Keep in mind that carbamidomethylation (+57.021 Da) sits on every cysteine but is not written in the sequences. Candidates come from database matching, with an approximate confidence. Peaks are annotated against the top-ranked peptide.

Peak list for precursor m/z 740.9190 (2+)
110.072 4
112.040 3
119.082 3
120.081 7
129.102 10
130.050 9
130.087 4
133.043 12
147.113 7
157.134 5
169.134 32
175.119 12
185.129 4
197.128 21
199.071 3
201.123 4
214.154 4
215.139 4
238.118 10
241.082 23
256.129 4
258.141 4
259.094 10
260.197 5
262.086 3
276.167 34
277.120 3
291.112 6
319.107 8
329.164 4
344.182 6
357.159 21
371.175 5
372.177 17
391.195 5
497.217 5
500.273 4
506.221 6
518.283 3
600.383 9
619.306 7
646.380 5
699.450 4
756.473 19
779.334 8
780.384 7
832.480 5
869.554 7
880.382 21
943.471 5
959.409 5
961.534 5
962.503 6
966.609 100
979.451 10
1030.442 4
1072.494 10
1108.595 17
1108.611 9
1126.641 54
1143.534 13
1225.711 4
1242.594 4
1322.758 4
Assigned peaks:
y1 175.119
y5 600.383
y6 699.450
y7 756.473
y8 869.554
y9 966.609
y10 1126.641
y11 1225.711
y12 1322.758
b3 256.129
b3-H2O 238.118
b5-H2O 497.217
int PVC 357.159
int CPL 371.175
imm. C(cam) 133.043
Leading candidate: GTPVCPLGVLQALR
Probability: 99%
Mods: only the fixed ones
Calculated mass: 1479.8232 Da
Precursor mass error: +0.2 ppm
Bond coverage: 9 of 13
Residues the ladder does not order: G1-T2, L10-L13

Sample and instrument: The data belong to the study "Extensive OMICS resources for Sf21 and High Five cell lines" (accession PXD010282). The study covers Spodoptera frugiperda and Trichoplusia ni. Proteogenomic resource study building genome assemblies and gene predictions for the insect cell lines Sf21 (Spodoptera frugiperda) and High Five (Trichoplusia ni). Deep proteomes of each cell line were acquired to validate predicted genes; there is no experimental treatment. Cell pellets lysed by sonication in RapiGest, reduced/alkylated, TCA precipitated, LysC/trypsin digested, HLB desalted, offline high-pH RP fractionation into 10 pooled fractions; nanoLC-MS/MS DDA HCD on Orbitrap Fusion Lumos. The proteins had been digested by trypsin. Peaks come from MaxQuant's processed lists, in which most multiply charged fragments are given as 1+.